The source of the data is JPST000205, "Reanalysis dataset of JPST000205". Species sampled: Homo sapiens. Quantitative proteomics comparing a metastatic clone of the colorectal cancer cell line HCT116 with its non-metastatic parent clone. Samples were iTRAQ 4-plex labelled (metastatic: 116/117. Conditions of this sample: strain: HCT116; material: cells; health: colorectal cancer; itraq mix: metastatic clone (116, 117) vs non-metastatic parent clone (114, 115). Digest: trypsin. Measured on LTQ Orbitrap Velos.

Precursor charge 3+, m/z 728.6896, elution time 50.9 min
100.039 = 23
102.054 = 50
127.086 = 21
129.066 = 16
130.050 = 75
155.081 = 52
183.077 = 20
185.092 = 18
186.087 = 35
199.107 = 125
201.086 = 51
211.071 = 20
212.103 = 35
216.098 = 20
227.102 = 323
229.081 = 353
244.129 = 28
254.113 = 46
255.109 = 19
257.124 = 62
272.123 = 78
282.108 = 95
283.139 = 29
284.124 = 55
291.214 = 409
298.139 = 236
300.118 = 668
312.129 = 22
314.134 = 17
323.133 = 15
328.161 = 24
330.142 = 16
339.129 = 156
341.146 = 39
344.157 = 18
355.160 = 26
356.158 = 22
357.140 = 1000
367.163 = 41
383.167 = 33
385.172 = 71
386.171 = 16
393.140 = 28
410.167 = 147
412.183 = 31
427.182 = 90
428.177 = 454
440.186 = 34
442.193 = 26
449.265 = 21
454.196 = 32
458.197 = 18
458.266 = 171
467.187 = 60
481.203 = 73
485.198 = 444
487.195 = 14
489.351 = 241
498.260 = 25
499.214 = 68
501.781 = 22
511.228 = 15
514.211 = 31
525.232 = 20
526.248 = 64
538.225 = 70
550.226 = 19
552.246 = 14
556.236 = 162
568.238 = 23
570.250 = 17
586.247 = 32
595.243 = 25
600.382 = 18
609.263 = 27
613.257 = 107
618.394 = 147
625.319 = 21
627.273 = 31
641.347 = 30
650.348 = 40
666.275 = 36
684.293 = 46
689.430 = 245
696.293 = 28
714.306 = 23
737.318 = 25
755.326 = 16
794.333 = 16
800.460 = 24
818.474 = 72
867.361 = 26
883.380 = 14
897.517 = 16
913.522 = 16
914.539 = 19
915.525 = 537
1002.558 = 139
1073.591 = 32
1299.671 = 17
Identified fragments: {"y1": 291.214, "y3": 489.351, "y4": 618.394, "y5": 689.430, "y6": 818.474, "y7": 915.525, "y7++": 458.266, "y8": 1002.558, "y8++": 501.781, "y9": 1073.591, "y11++": 650.348, "b1": 100.039, "b2": 229.081, "b3": 300.118, "b4": 357.140, "b5": 428.177, "b6": 485.198, "b7": 556.236, "b8": 613.257, "b9": 684.293, "y4-H2O": 600.382, "y6-H2O": 800.460, "y7-H2O": 897.517, "y7-H2O++": 449.265, "y11-H2O++": 641.347, "b2-H2O": 211.071, "b3-H2O": 282.108, "b4-H2O": 339.129, "b5-H2O": 410.167, "b6-H2O": 467.187, "b7-H2O": 538.225, "b8-H2O": 595.243, "b12-H2O": 867.361, "a2": 201.086, "a3": 272.123, "GP-CO internal": 127.086, "AG internal": 129.066, "GP internal": 155.081, "SP internal": 185.092, "GAG internal": 186.087, "PE-CO internal": 199.107, "GGP internal": 212.103, "GAS internal": 216.098, "PE internal": 227.102, "AGAG internal": 257.124, "GPE internal": 284.124, "PEA internal": 298.139, "SPE internal": 314.134, "GGPE internal": 341.146, "GPEA internal": 355.160, "PEAS internal": 385.172, "PEAE internal": 427.182, "PEAEV internal": 526.248, "PEAEVV internal": 625.319, "imm(E)": 102.054}
Call: [+42.0106]-GEAGAGAGASGGPEASPEAEVVK[+144.1021] [confident, 99%]
PTMs: acetylation on the N-terminus and an iTRAQ 4-plex tag on K23; Formula: C88[13C]3H146N25[15N]O36; Calculated monoisotopic mass: 2183.0464 Da; Error: +0.3 ppm; Share of listed intensity explained: 86%; Bond coverage: 18 of 22; Protein match: Protein HGH1 homolog (HGH1, Q9BTY7); Residues: 2-24; Organism: Homo sapiens; Precursor neutral mass: 2183.047 Da; Residues whose order the peaks leave open: S10-G12, P13-E14